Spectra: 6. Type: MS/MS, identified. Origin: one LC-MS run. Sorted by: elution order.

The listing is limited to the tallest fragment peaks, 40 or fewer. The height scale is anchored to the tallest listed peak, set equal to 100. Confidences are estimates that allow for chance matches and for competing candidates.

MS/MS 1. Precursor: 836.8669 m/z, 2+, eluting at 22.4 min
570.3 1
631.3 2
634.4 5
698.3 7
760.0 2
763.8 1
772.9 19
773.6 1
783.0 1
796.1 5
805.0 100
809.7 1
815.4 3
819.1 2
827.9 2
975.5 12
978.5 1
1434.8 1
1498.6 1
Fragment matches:
ion	m/z
b3	631.3
y6	698.3
y7-NH3	796.1
p-H2O(2+)	827.9
b7	975.5
b12	1498.6
Candidate peptides:
1. (+229.16)-SWQGTADGGM(+15.99)M(+15.99)DR 90%
Backbone bonds with an ion: 3 of 12
Measured neutral mass: 1671.719 Da

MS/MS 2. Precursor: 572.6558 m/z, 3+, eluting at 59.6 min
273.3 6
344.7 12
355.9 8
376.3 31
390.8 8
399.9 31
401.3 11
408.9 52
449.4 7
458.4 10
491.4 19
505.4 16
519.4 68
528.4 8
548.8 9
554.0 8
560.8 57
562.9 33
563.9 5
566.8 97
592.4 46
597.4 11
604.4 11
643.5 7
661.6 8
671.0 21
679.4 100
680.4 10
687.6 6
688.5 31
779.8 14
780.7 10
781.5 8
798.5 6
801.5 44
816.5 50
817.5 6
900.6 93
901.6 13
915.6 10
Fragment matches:
ion	m/z
b4(2+)	344.7
y1	376.3
b5(2+)	401.3
y5(2+)	408.9
y6-H2O(2+)	449.4
y6(2+)	458.4
y2	491.4
b7(2+)	519.4
b3	528.4
b8-H2O(2+)	554.0
b8(2+)	562.9
p-H2O(3+)	566.8
y3	592.4
b9-H2O(2+)	604.4
b10(2+)	671.0
y4	679.4
y4 M+1	680.4
y10(2+)	687.6
b4	688.5
y5-H2O	798.5
b5	801.5
y5	816.5
y5 M+1	817.5
b6	900.6
b6 M+1	901.6
y6	915.6
Candidate peptides:
1. (+229.16)-IANC(+57.02)IVHSTDK(+229.16) 99%
Backbone bonds with an ion: 9 of 10
Measured neutral mass: 1714.946 Da

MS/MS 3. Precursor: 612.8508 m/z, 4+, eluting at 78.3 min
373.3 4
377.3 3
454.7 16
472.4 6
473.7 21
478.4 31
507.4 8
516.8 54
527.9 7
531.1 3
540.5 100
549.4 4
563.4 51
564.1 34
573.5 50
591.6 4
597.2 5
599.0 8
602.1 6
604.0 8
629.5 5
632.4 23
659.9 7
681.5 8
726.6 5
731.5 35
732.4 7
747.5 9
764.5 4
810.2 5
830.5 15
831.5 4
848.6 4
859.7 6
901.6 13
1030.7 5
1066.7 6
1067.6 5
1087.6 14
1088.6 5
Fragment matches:
ion	m/z
y3	373.3
b9(3+)	454.7
y4	472.4
b10(3+)	473.7
b5(2+)	478.4
b11(3+)	516.8
b6(2+)	527.9
b12(3+)	540.5
b7(2+)	563.4
b13(3+)	573.5
y5	632.4
b9(2+)	681.5
y6	731.5
y6 M+1	732.4
y14(2+)	747.5
b12(2+)	810.2
y7	830.5
y7 M+1	831.5
b13(2+)	859.7
y8	901.6
y9	1030.7
y10	1087.6
y10 M+1	1088.6
Candidate peptides:
1. (+229.16)-VK(+229.16)PGDVAVHGEAVVC(+57.02)VTPR 99%
Backbone bonds with an ion: 11 of 18
Measured neutral mass: 2447.374 Da

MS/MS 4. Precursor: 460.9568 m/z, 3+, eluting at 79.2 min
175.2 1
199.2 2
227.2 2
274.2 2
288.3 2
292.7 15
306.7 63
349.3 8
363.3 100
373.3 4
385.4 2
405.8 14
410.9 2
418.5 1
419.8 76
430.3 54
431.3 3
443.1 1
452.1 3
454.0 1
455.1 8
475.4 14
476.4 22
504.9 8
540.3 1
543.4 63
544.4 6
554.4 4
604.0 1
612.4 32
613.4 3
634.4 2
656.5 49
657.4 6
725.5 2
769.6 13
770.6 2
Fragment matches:
ion	m/z
y1	175.2
b4(2+)	306.7
b5(2+)	363.3
y3	373.3
y7(2+)	385.4
b6(2+)	419.8
y4	430.3
y4 M+1	431.3
p-H2O(3+)	455.1
b3	475.4
b7(2+)	476.4
b8(2+)	504.9
y5	543.4
y5 M+1	544.4
b9(2+)	554.4
b4	612.4
b4 M+1	613.4
y6	656.5
y6 M+1	657.4
b5	725.5
y7	769.6
y7 M+1	770.6
Candidate peptides:
1. (+229.16)-TSGHLLLGVVR 99%
Backbone bonds with an ion: 8 of 10
Measured neutral mass: 1379.849 Da

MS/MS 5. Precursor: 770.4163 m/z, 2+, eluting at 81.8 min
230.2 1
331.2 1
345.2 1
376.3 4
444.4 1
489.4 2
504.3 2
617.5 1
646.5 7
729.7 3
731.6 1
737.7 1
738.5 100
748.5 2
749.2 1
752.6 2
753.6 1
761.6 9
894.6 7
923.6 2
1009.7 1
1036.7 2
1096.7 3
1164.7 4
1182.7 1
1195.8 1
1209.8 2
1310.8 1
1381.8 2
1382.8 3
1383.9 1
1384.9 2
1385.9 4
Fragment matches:
ion	m/z
b1	345.2
y1	376.3
y3	617.5
p-H2O(2+)	761.6
b6	923.6
b8	1164.7
Candidate peptides:
1. (+229.16)-DSGTM(+15.99)WQLK(+229.16) 90%
Backbone bonds with an ion: 3 of 8
Measured neutral mass: 1538.818 Da

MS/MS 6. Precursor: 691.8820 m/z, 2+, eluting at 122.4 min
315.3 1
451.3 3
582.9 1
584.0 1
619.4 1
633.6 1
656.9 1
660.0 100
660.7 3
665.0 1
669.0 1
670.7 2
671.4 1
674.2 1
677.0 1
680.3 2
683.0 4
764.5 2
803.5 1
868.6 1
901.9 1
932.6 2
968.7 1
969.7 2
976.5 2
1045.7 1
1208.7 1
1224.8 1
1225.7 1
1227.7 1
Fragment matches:
ion	m/z
y3	451.3
p-H2O(2+)	683.0
y6	764.5
b5	803.5
b6	932.6
b8	1208.7
Candidate peptides:
1. (+229.16)-IM(+15.99)EAIELYR 90%
Backbone bonds with an ion: 4 of 8
Measured neutral mass: 1381.749 Da

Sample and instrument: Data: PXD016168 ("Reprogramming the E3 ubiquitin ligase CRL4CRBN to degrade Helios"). Sampled organism(s): Homo sapiens. The sample: run type: fraction series; strain: Jurkat; material: cells; health: T-cell acute lymphoblastic leukemia cell line; time: 4 hours; tmt channels: vehicle (DMSO) x3, ALV1 1 µM, ALV2 1 µM; fraction: 19. Enzyme: trypsin. Mass spectrometer Orbitrap Fusion Lumos, fragmentation CID. Low-resolution MS/MS; allow 0.5 m/z on fragment masses.